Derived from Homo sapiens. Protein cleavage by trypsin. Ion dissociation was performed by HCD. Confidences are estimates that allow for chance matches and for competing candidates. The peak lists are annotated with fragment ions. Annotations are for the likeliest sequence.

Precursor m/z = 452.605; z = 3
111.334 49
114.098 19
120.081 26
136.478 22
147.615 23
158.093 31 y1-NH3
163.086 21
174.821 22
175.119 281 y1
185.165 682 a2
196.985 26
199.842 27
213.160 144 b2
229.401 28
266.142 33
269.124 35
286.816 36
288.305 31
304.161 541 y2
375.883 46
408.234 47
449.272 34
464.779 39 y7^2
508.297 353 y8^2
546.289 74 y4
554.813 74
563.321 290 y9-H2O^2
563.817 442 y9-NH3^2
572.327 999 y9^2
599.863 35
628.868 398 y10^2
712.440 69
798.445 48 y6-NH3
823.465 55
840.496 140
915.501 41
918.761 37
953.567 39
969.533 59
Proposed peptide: VLQSLLRLEER (99%)
Modified residues: none; Calculated mass: 1354.7932 Da; Share of listed intensity explained: 80%; Backbone bonds with an ion: 7 of 10; Observed mass: 1354.793 Da; Order taken from the database: L5-R7, L8-E9